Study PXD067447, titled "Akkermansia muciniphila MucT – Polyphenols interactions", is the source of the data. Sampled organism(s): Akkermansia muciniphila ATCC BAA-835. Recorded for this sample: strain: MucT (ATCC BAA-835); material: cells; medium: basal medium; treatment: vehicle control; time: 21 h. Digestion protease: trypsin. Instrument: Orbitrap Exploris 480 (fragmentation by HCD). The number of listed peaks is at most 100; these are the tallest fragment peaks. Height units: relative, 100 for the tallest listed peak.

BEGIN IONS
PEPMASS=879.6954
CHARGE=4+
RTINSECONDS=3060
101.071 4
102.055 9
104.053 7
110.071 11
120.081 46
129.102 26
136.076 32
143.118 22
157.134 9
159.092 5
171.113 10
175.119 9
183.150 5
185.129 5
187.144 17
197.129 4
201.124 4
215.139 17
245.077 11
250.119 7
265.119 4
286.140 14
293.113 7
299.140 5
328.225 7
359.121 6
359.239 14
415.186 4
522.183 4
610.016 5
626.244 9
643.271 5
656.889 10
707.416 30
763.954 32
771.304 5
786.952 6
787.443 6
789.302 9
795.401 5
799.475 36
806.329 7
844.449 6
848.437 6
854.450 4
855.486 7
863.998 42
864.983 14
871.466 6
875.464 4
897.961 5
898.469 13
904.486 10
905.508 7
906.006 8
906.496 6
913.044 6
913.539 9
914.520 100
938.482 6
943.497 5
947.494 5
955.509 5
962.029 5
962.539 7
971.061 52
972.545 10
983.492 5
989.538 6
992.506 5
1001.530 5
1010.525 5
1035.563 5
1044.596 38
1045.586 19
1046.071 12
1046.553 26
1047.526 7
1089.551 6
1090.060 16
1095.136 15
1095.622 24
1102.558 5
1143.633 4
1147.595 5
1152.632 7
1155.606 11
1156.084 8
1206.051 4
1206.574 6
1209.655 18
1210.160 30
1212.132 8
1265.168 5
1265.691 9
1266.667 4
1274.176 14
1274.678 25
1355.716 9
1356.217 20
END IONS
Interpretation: GLDENNYYENDTFLTEALTQEALKRLDAIR, probability 90%
Modified residues: none
Calculated mass: 3514.7216 Da
Bond coverage: 18 of 29
Protein: Sulfatase (Amuc_1755, B2UML7)
Protein's organism: Akkermansia muciniphila
Order taken from the database: G1-L2, D11-T12, Q20-D27, A28-I29
Annotation: 914.520 = y16++ | 971.061 = y17++ | 120.081 = immonium F | 863.998 = y15++ | 1044.596 = y18++ | 799.475 = y14++ | 136.076 = immonium Y | 763.954 = y13++ | 707.416 = y12++ | 1210.160 = y21++ iso1 | 1274.678 = y22++ iso1 | 143.118 = a2 | 1356.217 = y23++ iso1 | 1209.655 = y21++ | 187.144 = LT-CO internal | 215.139 = LT internal | 1274.176 = y22++ | 359.239 = y3 | 286.140 = b3 | 245.077 = DE internal | 656.889 = y11++ | 171.113 = b2 | 175.119 = y1 | 626.244 = b6-NH3 | 789.302 = b7-NH3 | 1355.716 = y23++ | 102.055 = immonium E | 157.134 = AL-CO internal | 906.006 = y16-NH3++ | 1152.632 = y20++ | 806.329 = b7 | 962.539 = y17-NH3++ | 293.113 = YE internal | 905.508 = y16-H2O++ | 855.486 = y15-NH3++ | 359.121 = DEN internal | 610.016 = y16+++ | 185.129 = AL internal | 1265.168 = y22-H2O++ | 643.271 = b6 | 265.119 = YE-CO internal | 101.071 = immonium Q | 1143.633 = y20-H2O++ | 415.186 = b4 | 522.183 = YEND internal | 197.129 = LT-H2O internal